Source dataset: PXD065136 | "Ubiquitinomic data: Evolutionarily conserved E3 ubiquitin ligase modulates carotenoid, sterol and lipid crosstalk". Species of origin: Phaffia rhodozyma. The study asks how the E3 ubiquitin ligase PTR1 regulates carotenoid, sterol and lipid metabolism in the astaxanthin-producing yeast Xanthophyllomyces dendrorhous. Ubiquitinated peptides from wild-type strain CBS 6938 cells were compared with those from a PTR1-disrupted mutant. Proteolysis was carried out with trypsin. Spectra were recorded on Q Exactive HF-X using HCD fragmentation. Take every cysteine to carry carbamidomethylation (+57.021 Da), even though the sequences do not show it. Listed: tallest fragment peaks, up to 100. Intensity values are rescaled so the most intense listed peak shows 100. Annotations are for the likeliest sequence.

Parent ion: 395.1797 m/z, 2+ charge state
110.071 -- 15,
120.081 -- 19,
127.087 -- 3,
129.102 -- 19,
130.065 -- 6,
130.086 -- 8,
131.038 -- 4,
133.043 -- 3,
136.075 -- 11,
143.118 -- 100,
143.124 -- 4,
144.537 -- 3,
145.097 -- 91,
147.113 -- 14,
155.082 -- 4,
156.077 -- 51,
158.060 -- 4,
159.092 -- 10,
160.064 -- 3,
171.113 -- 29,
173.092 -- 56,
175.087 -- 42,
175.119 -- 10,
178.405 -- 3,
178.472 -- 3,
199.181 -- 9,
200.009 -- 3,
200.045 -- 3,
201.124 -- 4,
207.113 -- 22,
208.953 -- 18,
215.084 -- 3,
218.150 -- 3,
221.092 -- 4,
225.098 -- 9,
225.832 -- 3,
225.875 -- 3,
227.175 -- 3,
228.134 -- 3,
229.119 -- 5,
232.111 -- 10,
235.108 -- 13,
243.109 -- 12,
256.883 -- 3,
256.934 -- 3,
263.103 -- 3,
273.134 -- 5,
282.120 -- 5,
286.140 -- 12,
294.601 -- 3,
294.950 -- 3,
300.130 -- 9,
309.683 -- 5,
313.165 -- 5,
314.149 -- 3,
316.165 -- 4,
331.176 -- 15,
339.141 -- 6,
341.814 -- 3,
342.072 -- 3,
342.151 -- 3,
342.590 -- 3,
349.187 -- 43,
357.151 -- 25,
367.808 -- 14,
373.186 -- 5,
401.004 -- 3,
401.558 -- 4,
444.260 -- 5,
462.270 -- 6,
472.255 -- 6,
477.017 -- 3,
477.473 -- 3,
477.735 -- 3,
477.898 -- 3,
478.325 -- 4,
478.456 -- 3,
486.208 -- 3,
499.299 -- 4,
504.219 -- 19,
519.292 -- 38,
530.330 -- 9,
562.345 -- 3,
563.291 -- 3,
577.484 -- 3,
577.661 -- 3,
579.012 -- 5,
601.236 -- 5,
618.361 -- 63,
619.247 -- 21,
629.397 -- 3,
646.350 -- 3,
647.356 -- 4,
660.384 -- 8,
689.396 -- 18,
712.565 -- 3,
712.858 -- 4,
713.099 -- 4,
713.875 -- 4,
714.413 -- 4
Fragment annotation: Imm-H = 110.071, Imm-F = 120.081, a2 = 143.118, y1 = 156.077, b2 = 171.113, y2-H2O = 225.098, y2 = 243.109, y3-H2O = 282.120, b3 = 286.140, y3 = 300.130, y4-H2O = 339.141, y4 = 357.151, y5-H2O = 486.208, y5 = 504.219, y6-H2O = 601.236, y6 = 619.247
Peptide: GLDFGGSH
Assignment confidence: 0.99
Theoretical neutral mass: 788.3453 Da
Precursor error: -0.6 ppm
Matched intensity: 31%
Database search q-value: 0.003
Source protein: Glutamate dehydrogenase (gdhA, C6EVR5)
Residues: 182-189
Specificity: one end was not made by the enzyme
Order taken from the database: G1-L2